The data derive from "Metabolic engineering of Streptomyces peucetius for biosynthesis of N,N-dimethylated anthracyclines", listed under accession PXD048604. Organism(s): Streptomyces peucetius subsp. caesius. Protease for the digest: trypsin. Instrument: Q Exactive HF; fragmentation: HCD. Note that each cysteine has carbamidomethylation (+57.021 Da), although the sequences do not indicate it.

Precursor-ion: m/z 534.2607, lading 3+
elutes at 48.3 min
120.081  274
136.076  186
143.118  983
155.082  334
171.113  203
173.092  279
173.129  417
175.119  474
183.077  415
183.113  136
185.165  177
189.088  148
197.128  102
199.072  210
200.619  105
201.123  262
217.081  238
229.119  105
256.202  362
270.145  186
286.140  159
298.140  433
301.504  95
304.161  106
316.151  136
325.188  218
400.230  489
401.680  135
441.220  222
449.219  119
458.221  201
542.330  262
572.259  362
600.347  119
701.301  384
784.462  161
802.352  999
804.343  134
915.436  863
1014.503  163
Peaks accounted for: 143.118 = internal GL-CO; 171.113 = internal GL; 173.092 = a2; 173.129 = internal TV-CO; 175.119 = y1; 183.077 = b2-H2O; 183.113 = internal TV-H2O; 189.088 = internal DT-CO; 199.072 = internal DT-H2O; 201.123 = internal TV; 217.081 = internal DT; 229.119 = internal LD; 286.140 = internal GLD; 298.140 = internal DTV-H2O; 304.161 = y2; 316.151 = internal DTV; 401.680 = y6^2; 441.220 = y3; 449.219 = y7-H2O^2; 458.221 = y7^2; 572.259 = y4; 701.301 = y5; 802.352 = y6; 915.436 = y7; 1014.503 = y8
Sequence: EAGLDTVLTEMHER
Probability: 99%
Lower-ranked matches: none close
Elemental formula: C66H109N19O25S
Precursor error: +2.5 ppm
Explained intensity: 72%
Bonds covered: 8 of 13
Source protein: Phosphoenolpyruvate carboxylase (ppc, A0ABY6I6E5)
Protein positions: 769-782
Protein's organism: Streptomyces peucetius
Neutral mass: 1599.760 Da
Order taken from the database: E1-T6